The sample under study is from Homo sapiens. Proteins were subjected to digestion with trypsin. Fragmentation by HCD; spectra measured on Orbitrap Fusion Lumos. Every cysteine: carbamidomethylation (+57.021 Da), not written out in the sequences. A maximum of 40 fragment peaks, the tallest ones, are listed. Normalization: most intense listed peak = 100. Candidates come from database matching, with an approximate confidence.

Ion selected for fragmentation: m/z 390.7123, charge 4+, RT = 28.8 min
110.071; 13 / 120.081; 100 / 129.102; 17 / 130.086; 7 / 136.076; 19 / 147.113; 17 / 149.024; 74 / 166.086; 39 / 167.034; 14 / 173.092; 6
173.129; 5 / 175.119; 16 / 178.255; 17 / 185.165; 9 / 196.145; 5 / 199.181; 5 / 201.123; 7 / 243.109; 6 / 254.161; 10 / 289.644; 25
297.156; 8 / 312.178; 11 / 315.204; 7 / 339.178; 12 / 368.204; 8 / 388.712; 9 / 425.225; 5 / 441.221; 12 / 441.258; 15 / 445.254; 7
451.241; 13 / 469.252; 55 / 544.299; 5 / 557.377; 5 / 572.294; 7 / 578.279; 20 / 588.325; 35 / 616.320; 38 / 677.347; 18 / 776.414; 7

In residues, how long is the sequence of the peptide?
Residue count: 14.

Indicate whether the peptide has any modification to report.
Negative.

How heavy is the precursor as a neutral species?
Neutral mass: 1558.820 Da; formula: (m/z − 1.00728) × 4.

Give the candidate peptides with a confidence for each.
ANGVTDLLVVHEHR
Conf.: 0.99
Close rivals: n/a

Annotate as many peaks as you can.
- 110.07: H immonium
- 175.12: y1
- 243.11: b3
- 289.64: y4^2+
- 312.18: y2
- 339.18: y5^2+
- 388.71: y6^2+
- 441.22: y3
- 445.25: y7^2+
- 578.28: y4
- 616.32: b12-NH3^2+
- 677.35: y5
- 776.41: y6

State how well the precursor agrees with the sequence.
A theoretical m/z of 390.7127 puts the error at -1.0 ppm.

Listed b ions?
b3.